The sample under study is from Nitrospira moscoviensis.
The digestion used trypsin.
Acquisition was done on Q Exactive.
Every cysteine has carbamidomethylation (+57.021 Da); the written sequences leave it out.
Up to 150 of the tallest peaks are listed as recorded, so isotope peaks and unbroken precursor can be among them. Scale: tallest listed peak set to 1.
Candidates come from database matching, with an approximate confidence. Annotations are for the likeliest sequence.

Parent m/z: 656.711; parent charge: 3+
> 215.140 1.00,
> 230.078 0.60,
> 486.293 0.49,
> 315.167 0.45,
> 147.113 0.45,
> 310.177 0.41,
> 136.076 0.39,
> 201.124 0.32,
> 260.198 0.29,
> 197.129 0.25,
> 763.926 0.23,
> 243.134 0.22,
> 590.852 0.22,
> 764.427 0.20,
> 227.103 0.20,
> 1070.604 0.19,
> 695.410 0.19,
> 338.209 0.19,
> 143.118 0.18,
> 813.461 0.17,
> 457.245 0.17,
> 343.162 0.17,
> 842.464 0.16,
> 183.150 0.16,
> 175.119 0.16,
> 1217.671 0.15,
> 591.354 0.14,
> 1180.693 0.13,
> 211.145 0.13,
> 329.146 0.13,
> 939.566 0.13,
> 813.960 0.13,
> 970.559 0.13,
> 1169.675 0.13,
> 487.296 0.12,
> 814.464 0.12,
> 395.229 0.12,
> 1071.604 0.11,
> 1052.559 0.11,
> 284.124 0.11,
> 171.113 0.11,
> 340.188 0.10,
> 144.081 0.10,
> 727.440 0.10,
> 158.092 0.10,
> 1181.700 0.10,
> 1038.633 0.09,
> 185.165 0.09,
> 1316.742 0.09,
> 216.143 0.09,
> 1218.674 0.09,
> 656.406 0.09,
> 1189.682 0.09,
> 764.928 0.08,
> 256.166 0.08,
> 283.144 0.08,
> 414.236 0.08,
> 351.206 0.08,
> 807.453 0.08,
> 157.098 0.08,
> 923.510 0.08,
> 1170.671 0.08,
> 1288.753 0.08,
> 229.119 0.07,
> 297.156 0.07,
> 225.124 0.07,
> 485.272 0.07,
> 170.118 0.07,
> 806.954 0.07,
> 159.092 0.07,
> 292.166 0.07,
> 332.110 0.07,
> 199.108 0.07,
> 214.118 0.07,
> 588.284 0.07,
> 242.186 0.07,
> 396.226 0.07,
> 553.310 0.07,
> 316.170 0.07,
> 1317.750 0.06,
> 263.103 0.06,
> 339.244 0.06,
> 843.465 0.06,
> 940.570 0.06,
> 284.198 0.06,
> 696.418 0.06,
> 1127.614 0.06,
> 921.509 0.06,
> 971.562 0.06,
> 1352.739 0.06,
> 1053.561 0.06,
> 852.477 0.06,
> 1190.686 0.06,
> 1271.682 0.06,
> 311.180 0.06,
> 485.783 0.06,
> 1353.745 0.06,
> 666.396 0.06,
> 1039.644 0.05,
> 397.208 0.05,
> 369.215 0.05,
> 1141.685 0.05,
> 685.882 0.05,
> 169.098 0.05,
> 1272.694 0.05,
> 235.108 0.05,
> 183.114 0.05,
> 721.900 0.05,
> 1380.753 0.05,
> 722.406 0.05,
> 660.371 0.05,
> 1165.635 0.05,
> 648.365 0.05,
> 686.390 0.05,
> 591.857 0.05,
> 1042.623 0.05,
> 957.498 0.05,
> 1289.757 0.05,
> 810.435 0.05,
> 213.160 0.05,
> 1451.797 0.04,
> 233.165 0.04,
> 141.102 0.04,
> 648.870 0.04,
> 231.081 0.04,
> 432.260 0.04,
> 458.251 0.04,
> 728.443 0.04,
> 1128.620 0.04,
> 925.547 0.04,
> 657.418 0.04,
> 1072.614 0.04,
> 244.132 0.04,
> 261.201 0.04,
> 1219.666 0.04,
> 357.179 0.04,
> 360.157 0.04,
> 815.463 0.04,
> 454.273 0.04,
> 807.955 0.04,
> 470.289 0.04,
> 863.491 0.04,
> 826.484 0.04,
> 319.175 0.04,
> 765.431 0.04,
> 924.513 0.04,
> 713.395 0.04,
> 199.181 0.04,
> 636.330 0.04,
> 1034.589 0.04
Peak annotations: y1+ (147.113), y2+ (260.198), y4+ (486.293), y7+ (727.440), y8+ (842.464), y9+ (970.559), y9++ (485.783), y11+ (1180.693), y11++ (590.852), y12++ (648.365), y13++ (721.900), y15++ (806.954), y16++ (863.491), b2+ (243.134), y2-H2O+ (242.186), b2-H2O+ (225.124), b3-H2O+ (338.209), b4-H2O+ (395.229), a2+ (215.140), int. ILG (284.198), int. KDA (315.167), int. LPE (340.188), int. DAGL (357.179), int. FDP (360.157), int. GLPE (397.208), a2+ isotope (216.143), y2+ isotope (261.201), int. KDA isotope (316.170), y4+ isotope (487.296), y11++ isotope (591.354), y11++ 2nd isotope (591.857), y12++ isotope (648.870), y13++ isotope (722.406), y7+ isotope (728.443), y15++ isotope (807.453), y15++ 2nd isotope (807.955), y8+ isotope (843.465), y9+ isotope (971.562), y11+ isotope (1181.700)
Peptide: EILGIFDPLKDAGLPELK (confidence 99%)
Share of listed intensity explained: 35%
Bonds covered: 11 of 17
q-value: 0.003
From protein: Small ribosomal subunit protein bS16 (rpsP, A0A0K2GGK0)
Taxon: Nitrospira moscoviensis
Termini: one end was not made by the enzyme
Stretches of unproven order: E1-I2, G4-I5, P8-L9, A12-L14, P15-E16